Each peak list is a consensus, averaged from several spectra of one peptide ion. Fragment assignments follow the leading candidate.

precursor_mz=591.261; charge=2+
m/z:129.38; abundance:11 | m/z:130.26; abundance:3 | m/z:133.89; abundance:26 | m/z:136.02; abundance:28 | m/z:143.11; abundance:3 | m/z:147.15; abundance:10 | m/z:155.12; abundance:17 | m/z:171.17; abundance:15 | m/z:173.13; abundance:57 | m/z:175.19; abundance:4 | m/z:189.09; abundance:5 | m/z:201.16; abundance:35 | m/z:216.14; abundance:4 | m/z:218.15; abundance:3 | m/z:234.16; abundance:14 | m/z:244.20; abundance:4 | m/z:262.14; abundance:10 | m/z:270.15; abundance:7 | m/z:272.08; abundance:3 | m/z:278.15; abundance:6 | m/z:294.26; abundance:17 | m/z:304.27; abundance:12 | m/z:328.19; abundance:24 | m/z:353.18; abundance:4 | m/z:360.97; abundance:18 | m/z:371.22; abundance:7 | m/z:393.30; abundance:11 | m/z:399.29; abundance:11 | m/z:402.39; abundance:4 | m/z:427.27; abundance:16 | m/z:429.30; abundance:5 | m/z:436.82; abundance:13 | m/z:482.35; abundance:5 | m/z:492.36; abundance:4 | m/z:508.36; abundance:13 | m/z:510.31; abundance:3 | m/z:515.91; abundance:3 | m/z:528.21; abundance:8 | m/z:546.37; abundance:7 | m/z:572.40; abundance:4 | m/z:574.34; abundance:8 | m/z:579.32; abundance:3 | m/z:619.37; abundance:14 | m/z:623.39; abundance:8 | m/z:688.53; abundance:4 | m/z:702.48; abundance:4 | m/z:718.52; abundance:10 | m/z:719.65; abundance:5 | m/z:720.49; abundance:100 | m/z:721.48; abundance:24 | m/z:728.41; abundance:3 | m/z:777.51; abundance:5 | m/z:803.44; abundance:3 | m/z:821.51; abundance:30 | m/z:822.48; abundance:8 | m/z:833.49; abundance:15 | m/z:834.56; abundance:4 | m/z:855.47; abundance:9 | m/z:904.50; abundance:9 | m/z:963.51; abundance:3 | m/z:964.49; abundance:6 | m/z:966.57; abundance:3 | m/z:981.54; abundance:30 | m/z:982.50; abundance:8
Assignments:
147.15  y1 +K
294.26  y2 +F
393.30  y3 +V
508.36  y4 +D
623.39  y5 +D
720.49  y6 +P
360.97  y6^2+
821.51  y7 +T
981.54  y8 +C(+57.02)
201.16  b2 +AE
702.48  y6-H2O
803.44  y7-H2O
963.51  y8-H2O
964.49  y8-NH3
173.13  a2
721.48  y6 isotope
822.48  y7 isotope
982.50  y8 isotope
ID: AEC(+57.02)TPDDVFK
Confidence: 99%
Mods: carbamidomethylation on C3
Share of listed intensity explained: 50%
Bond coverage: 8 of 9

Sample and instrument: The sample under study is from Zea mays. Ions fragmented via HCD. Fragment masses are of low resolution, good to about 0.5 m/z.